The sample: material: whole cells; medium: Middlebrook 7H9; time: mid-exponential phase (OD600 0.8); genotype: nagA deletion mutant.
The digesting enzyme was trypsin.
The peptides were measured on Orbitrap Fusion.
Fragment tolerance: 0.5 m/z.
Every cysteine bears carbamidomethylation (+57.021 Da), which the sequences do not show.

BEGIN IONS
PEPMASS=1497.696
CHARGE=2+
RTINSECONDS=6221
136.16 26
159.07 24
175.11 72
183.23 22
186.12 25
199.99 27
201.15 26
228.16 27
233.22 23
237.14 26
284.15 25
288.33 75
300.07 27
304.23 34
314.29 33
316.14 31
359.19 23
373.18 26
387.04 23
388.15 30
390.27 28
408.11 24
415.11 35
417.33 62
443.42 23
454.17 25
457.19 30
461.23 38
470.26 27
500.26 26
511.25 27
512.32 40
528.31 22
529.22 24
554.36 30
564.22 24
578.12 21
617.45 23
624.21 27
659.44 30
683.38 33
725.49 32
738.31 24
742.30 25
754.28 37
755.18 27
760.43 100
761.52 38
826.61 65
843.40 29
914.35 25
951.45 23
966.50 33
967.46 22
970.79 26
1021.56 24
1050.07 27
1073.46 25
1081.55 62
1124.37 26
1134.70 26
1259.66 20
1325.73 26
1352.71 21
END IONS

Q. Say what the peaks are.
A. {"175.11": "y1 +R", "288.33": "y2 +L", "417.33": "y3 +E", "659.44": "y5 +IE", "760.43": "y6 +T", "1325.73": "y11", "415.11": "b3 +ERE", "528.31": "b4 +L", "754.28": "b6 +PE", "966.50": "b8 +PD", "1081.55": "b9 +D", "529.22": "y4-NH3", "1021.56": "y8-NH3", "511.25": "b4-NH3", "500.26": "a4", "136.16": "immonium Y", "761.52": "y6 iso1", "967.46": "b8 iso1"}

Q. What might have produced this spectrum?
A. ERELPEPDDEFAQLASEYDTIEELR 99%